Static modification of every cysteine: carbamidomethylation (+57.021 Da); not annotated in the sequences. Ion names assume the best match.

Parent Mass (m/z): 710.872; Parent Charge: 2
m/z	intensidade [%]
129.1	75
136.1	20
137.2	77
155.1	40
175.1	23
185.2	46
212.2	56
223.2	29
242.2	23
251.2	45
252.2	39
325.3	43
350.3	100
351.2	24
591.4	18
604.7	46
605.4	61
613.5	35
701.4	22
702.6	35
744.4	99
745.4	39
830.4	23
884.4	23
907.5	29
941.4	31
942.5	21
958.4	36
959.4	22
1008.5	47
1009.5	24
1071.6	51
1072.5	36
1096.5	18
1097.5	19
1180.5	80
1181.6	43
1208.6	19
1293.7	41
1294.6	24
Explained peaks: {"y1-H2O": 137.2, "y1": 155.1, "a2": 185.2, "y2": 212.2, "y3": 325.3, "b3": 350.3, "b5": 591.4, "y6": 701.4, "y7": 830.4, "y8": 958.4, "y8 M+1": 959.4, "y9": 1071.6, "y9 M+1": 1072.5, "b9": 1096.5, "y10": 1208.6}
What it could be:
* IVHLQETCDLGK(+8) (confident)
Calculated mass: 1419.7271 Da; Cleavages seen: 8 of 11; From protein: Neurolysin, mitochondrial (NLN, Q9BYT8); Taxon: Homo sapiens; Neutral mass: 1419.729 Da

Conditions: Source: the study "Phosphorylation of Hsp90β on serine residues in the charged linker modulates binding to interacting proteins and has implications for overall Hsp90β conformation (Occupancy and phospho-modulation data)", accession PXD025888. Source species: Homo sapiens. Run on Orbitrap Fusion. Fragment m/z values are accurate only to about 0.5.